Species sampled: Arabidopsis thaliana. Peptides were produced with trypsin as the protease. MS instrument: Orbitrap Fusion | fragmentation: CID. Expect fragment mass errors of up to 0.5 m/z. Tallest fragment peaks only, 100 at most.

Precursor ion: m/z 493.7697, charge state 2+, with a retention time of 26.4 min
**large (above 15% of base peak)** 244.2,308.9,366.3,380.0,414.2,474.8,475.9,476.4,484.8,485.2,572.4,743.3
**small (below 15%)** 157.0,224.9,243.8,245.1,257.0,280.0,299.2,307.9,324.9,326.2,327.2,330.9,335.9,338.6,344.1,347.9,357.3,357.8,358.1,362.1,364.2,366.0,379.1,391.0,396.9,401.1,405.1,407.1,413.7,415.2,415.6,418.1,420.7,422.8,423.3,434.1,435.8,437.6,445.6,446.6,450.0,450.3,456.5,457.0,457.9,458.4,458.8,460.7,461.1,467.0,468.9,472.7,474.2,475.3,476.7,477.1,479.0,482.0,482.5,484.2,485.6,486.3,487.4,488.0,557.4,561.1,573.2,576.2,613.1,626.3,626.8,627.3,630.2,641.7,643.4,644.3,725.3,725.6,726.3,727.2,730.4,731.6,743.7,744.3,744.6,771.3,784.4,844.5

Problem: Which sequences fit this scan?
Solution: AANSASAGIPK
Probability correct: 0.99

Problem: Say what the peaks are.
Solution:
y2 244.2
b4-H2O 326.2
b4 344.1
y3 357.3
y4 414.2
y9²⁺ 422.8
y10²⁺ 458.4
b6-H2O 484.2
prec-H2O²⁺ 484.8
y6 572.4
b8 630.2
y7 643.4
b9-H2O 725.3
b9-NH3 726.3
b9-NH3 iso1 727.2
y8 730.4
y8 iso1 731.6
b9 743.3
y9 844.5

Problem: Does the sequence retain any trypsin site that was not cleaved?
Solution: No.